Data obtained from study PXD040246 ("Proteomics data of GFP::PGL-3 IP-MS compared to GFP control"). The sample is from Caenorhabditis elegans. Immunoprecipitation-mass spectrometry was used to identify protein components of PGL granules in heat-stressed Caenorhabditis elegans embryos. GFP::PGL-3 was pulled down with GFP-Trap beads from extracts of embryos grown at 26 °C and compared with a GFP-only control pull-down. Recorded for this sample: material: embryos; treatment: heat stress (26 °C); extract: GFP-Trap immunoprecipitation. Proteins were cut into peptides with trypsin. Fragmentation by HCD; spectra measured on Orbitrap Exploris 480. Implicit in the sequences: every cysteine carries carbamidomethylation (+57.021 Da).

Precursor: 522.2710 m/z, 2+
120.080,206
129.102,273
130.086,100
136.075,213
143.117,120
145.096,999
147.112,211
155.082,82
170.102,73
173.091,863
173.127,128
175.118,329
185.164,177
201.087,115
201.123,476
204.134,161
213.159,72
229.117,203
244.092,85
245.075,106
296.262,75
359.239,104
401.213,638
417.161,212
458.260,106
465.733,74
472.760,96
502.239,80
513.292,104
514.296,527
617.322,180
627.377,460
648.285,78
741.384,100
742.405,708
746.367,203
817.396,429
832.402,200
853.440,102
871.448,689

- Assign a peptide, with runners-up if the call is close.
  TAEDILPER
ID confidence: 99%

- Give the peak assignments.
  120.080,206 none
129.102,273 none
130.086,100 none
136.075,213 none
143.117,120 none
145.096,999 a2
147.112,211 none
155.082,82 b2-18
170.102,73 none
173.091,863 b2
173.127,128 none
175.118,329 y1
185.164,177 none
201.087,115 internal AE
201.123,476 internal DI-28
204.134,161 none
213.159,72 none
229.117,203 internal DI
244.092,85 none
245.075,106 internal ED
296.262,75 none
359.239,104 none
401.213,638 y3
417.161,212 b4
458.260,106 none
465.733,74 none
472.760,96 none
502.239,80 none
513.292,104 none
514.296,527 y4
617.322,180 none
627.377,460 y5
648.285,78 none
741.384,100 none
742.405,708 y6
746.367,203 none
817.396,429 none
832.402,200 none
853.440,102 y7-18
871.448,689 y7

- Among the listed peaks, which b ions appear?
  b2 and b4.

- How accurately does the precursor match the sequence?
  The mass error is -2.0 ppm, as the calculated m/z is 522.2720.

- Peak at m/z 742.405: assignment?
  m/z: 742.405 | Ion: y6 | Description: the last 6 residues (DILPER), charge 1+

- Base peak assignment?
  Peak m/z 145.096 -> a2: the first 2 residues (TA), charge 1+, minus CO.